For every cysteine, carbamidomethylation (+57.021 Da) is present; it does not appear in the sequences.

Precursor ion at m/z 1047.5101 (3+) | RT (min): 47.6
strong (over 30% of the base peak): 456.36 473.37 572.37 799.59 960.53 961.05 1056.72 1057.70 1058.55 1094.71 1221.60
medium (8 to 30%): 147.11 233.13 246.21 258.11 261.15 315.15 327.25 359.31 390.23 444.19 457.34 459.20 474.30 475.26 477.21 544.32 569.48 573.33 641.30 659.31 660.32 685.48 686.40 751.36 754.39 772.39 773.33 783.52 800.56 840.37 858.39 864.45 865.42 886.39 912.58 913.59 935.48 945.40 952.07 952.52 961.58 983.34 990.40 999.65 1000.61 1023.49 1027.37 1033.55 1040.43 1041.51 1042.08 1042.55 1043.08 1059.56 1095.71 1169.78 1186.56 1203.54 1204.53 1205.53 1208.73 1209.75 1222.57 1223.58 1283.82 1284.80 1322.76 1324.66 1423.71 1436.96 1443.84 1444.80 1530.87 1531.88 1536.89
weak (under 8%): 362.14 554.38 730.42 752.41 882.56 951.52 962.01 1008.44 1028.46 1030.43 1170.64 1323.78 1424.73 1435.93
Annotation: 1056.72 [y_10], 456.36 [y_4-NH3], 1057.70 [y_10+i], 960.53 [y_17^2], 473.37 [y_4], 1221.60 [b_11], 572.37 [y_5], 799.59 [y_7], 1204.53 [b_11-NH3], 1222.57 [b_11+i], 999.65 [y_9], 1203.54 [b_11-H2O], 912.58 [y_8], 1283.82 [y_12], 1042.08 [y_18^2], 1169.78 [y_11], 457.34 [y_4-NH3+i], 1531.88 [y_14+i], 1530.87 [y_14], 1443.84 [y_13], 246.21 [y_2], 858.39 [b_8], 1284.80 [y_12+i], 147.11 [y_1], 474.30 [y_4+i], 800.56 [y_7+i], 1205.53 [b_11-NH3+i], 544.32 [b_5], 913.59 [y_8+i], 1444.80 [y_13+i], 359.31 [y_3], 840.37 [b_8-H2O or b_15-H2O^2], 685.48 [y_6], 945.40 [b_9], 951.52 [y_17-H2O^2], 1170.64 [y_11+i], 554.38 [y_5-H2O], 730.42 [b_7], 1030.43 [a_10]
Top candidate: ATNPCGEQSLYPYESCNLGSINLVNLVK
Chance of being right: 99%
Elemental formula: C135H214N36O46S2; Error: +4.1 ppm; Intensity explained: 50%; Protein's organism: Nitrosopumilus maritimus; Observed mass: 3139.508 Da

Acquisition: The sample derives from Nitrosopumilus maritimus SCM1. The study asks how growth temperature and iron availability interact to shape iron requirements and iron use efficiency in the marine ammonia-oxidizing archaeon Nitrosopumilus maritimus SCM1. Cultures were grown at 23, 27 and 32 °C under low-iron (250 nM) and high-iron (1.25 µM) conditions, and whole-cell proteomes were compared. Sample details: strain: SCM1; material: whole cells; medium: trace metal clean medium with 1 mM ammonia. Enzymatic digestion was performed using trypsin. Source instrument: Orbitrap Fusion. Expect fragment mass errors of up to 0.5 m/z.